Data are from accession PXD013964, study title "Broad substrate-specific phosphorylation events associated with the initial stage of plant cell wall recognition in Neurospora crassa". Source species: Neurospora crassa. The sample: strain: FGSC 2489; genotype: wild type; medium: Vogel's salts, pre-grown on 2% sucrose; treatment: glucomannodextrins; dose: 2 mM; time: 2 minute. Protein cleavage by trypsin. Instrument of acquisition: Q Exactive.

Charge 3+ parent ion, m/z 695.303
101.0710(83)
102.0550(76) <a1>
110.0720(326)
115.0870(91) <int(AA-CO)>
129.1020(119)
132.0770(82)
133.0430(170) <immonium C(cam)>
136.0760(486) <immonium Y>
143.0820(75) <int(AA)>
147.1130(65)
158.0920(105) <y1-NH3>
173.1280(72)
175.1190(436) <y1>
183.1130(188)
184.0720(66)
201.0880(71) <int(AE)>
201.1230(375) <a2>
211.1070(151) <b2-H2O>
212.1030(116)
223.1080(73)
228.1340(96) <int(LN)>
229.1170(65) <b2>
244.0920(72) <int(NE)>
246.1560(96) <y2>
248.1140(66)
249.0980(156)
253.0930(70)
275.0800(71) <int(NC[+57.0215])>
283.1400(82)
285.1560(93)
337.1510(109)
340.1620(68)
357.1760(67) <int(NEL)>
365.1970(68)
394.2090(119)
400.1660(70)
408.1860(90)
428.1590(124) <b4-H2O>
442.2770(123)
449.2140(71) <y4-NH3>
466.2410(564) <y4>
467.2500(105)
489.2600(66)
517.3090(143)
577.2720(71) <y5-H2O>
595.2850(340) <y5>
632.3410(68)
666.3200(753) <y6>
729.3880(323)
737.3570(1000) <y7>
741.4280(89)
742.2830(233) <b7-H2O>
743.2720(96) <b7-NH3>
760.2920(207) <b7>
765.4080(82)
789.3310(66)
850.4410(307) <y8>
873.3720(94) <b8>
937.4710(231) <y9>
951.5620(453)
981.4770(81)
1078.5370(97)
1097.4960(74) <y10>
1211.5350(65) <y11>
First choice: EVGC[+57.0215]ANELNC[+57.0215]SLAAEGYAR
Reliability: 90%
Species: Neurospora crassa
Observed mass: 2082.887 Da